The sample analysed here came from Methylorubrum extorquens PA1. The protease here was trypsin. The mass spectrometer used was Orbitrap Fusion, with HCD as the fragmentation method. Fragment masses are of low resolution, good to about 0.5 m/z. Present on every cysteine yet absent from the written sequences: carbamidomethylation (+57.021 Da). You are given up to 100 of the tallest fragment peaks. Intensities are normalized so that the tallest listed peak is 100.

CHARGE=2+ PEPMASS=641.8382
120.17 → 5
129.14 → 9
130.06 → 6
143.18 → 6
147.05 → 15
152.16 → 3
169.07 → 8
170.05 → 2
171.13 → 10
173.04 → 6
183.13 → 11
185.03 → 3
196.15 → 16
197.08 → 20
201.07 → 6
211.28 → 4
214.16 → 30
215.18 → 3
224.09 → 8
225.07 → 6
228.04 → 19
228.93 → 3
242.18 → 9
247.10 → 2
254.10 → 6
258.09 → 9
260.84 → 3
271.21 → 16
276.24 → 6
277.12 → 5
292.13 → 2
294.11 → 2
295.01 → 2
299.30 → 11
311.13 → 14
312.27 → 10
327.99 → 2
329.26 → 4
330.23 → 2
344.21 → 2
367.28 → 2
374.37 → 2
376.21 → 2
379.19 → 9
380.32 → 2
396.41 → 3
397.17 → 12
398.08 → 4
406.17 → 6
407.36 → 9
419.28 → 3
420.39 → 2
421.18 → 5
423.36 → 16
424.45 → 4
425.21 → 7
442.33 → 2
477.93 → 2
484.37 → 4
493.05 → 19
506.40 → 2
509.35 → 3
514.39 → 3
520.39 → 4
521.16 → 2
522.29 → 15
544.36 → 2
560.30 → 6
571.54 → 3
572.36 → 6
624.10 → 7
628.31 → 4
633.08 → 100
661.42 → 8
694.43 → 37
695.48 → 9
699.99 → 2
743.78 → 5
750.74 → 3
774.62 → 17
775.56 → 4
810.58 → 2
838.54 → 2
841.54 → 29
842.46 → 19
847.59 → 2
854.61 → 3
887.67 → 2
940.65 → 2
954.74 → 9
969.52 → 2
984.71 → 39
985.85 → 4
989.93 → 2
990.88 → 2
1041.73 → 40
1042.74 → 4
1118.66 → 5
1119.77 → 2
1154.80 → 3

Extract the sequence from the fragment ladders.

The precursor at m/z 641.8382 with charge 2+ has a neutral mass of 1281.662 Da.

y series, reading in from the C-terminus, initial value water plus a proton (19.018):
y1 147.05: +128.03 = K/Q
y2 276.24: +129.19 = E
y3 423.36: +147.12 = F
y4 522.29: +98.93 = V
y6 694.43: +172.14 = tentatively A + T, or D + G, order unknown
y7 841.54: +147.11 = F
y8 954.74: +113.20 = L/I
y9 1041.73: +86.99 = S
y10 1154.80: +113.07 = L/I
Beyond the last y ion, up to the whole peptide (MH+): 127.87 = K/Q

Reading the b ions from the N-terminus, with a proton (1.007) as the start:
b2 242.18: +241.17 = tentatively K/Q + L/I, order unknown
b3 329.26: +87.08 = S
b4 442.33: +113.07 = L/I

Result: (K/Q)LSLF[172.14]VFE(K/Q), incomplete where a mass is shown. Leu and Ile weigh the same, so both are written L.

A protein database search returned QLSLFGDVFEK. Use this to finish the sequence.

172.14: GD, 172.048 by calculation
The peptide's calculated mass is 1281.661 Da.

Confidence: firm, 99%
Peak identities: imm. F = 120.17; y1-H2O+ = 129.14; y1+ = 147.05; a2+ = 214.16; b2-H2O+ = 224.09; b2+ = 242.18; y2-H2O+ = 258.09; y2+ = 276.24; b3-H2O+ = 311.13; b3+ = 329.26; y3+ = 423.36; b4-NH3+ = 425.21; b4+ = 442.33; y4+ = 522.29; b5-H2O+ = 571.54; b5-NH3+ = 572.36; precursor-H2O++ = 633.08; y6+ = 694.43; y6+ iso1 = 695.48; y7+ = 841.54; y8+ = 954.74; y9+ = 1041.73; y9+ iso1 = 1042.74; b10-H2O+ = 1118.66; b10-H2O+ iso1 = 1119.77; y10+ = 1154.80